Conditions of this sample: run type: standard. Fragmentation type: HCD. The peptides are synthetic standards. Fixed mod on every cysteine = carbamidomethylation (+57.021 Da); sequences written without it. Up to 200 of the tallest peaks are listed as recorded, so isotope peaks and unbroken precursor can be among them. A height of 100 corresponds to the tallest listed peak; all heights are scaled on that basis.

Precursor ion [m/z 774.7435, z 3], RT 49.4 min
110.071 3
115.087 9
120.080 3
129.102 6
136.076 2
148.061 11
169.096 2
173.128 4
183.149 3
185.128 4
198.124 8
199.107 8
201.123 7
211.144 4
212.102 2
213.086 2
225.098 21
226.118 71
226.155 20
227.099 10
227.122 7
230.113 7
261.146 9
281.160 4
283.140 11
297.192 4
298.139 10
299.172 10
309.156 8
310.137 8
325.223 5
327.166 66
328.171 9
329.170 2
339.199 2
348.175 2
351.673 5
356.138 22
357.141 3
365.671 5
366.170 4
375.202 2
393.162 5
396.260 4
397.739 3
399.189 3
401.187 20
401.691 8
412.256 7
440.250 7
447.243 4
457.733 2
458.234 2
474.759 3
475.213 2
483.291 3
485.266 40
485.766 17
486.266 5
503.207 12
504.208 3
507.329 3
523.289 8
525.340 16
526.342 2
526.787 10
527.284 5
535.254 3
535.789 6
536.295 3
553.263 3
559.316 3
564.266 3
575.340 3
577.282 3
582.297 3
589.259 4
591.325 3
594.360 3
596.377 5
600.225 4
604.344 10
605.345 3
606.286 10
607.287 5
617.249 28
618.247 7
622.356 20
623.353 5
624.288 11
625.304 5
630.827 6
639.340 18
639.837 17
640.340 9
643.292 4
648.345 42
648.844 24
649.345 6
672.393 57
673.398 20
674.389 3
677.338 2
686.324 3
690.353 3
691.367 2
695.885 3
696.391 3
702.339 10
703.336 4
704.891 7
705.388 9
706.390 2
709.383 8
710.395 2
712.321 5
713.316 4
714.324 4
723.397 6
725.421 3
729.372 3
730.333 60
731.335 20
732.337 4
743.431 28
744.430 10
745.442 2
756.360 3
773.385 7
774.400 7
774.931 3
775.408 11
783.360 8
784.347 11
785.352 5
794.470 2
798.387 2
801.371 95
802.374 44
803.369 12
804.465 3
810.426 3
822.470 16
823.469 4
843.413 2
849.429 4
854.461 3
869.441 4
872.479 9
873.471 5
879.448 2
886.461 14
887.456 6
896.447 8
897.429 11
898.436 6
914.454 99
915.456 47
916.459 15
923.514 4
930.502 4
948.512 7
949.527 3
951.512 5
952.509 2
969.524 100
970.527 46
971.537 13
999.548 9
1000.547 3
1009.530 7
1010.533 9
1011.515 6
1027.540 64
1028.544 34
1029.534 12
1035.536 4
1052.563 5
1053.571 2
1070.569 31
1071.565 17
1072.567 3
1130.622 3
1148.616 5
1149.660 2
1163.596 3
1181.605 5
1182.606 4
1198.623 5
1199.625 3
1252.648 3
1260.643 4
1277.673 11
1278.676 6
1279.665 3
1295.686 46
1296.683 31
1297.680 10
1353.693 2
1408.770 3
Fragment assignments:
m/z 148.061: y1 +E
m/z 261.146: y2 +L
m/z 348.175: y3 +S
m/z 447.243: y4 +V
m/z 575.340: y5 +K
m/z 672.393: y6 +P
m/z 743.431: y7 +A
m/z 872.479: y8 +E
m/z 969.524: y9 +P
m/z 485.266: y9(2+)
m/z 1070.569: y10 +T
m/z 535.789: y10(2+)
m/z 1198.623: y11 +Q
m/z 1295.686: y12 +P
m/z 648.345: y12(2+)
m/z 1408.770: y13 +L
m/z 704.891: y13(2+)
m/z 225.098: b2 +SH
m/z 356.138: b3 +M
m/z 503.207: b4 +F
m/z 617.249: b5 +N
m/z 730.333: b6 +I
m/z 365.671: b6(2+)
m/z 801.371: b7 +A
m/z 401.187: b7(2+)
m/z 914.454: b8 +I
m/z 457.733: b8(2+)
m/z 1027.540: b9 +L
m/z 1252.648: b11 +PQ
m/z 1353.693: b12 +T
m/z 725.421: y7-H2O
m/z 854.461: y8-H2O
m/z 951.512: y9-H2O
m/z 1052.563: y10-H2O
m/z 526.787: y10-H2O(2+)
m/z 1181.605: y11-NH3
m/z 1277.673: y12-H2O
m/z 639.340: y12-H2O(2+)
m/z 695.885: y13-H2O(2+)
m/z 600.225: b5-NH3
m/z 712.321: b6-H2O
m/z 783.360: b7-H2O
m/z 784.347: b7-NH3
m/z 896.447: b8-H2O
m/z 897.429: b8-NH3
m/z 1009.530: b9-H2O
m/z 475.213: a4
m/z 589.259: a5
m/z 702.339: a6
m/z 886.461: a8
m/z 999.548: a9
m/z 169.096: int. AP
m/z 173.128: int. SL-CO
m/z 183.149: int. LP-CO
m/z 185.128: int. IA
m/z 198.124: int. PQ-CO
m/z 199.107: int. TP
m/z 201.123: int. SL
m/z 211.144: int. LP
m/z 212.102: int. QT-H2O
m/z 226.118: int. PQ
m/z 226.155: int. PK
m/z 230.113: int. QT
m/z 297.192: int. APK
m/z 298.139: int. PEA
m/z 299.172: int. NIA
m/z 309.156: int. PQT-H2O
m/z 325.223: int. PKV
m/z 327.166: int. PQT
m/z 375.202: int. FNI
m/z 393.162: int. MFN
m/z 396.260: int. APKV
m/z 399.189: int. TPEA
m/z 412.256: int. NIAI
m/z 440.250: int. LPQT
m/z 523.289: int. PEAPK
m/z 525.340: int. PKVSL
m/z 553.263: int. PQTPE
m/z 622.356: int. PEAPKV
m/z 110.071: immonium H
m/z 120.080: immonium F
m/z 227.122: int. PQ 13C
m/z 328.171: int. PQT 13C
m/z 357.141: b3 13C
m/z 366.170: b6(2+) 13C
m/z 401.691: b7(2+) 13C
m/z 458.234: b8(2+) 13C
m/z 485.766: y9(2+) 13C
m/z 486.266: y9(2+) 13C2
m/z 504.208: b4 13C
m/z 526.342: int. PKVSL 13C
m/z 527.284: y10-H2O(2+) 13C
m/z 536.295: y10(2+) 13C
m/z 618.247: b5 13C
m/z 623.353: int. PEAPKV 13C
m/z 639.837: y12-H2O(2+) 13C
m/z 640.340: y12-H2O(2+) 13C2
m/z 648.844: y12(2+) 13C
m/z 649.345: y12(2+) 13C2
m/z 673.398: y6 13C
m/z 696.391: y13-H2O(2+) 13C
m/z 705.388: y13(2+) 13C
m/z 731.335: b6 13C
m/z 732.337: b6 13C2
m/z 744.430: y7 13C
m/z 785.352: b7-NH3 13C
m/z 802.374: b7 13C
m/z 887.456: a8 13C
m/z 898.436: b8-NH3 13C
m/z 915.456: b8 13C
m/z 916.459: b8 13C2
m/z 952.509: y9-H2O 13C
m/z 970.527: y9 13C
m/z 971.537: y9 13C2
m/z 1000.547: a9 13C
m/z 1010.533: b9-H2O 13C
m/z 1028.544: b9 13C
m/z 1053.571: y10-H2O 13C
m/z 1071.565: y10 13C
m/z 1072.567: y10 13C2
m/z 1182.606: y11-NH3 13C
m/z 1199.625: y11 13C
m/z 1278.676: y12-H2O 13C
m/z 1296.683: y12 13C
m/z 1297.680: y12 13C2
Candidates, best first:
* SHMFNIAILPQTPEAPKVSLE (0.99)
Mods: none
Theoretical neutral mass: 2321.2090 Da
Error: -0.1 ppm
Bonds covered: 19 of 20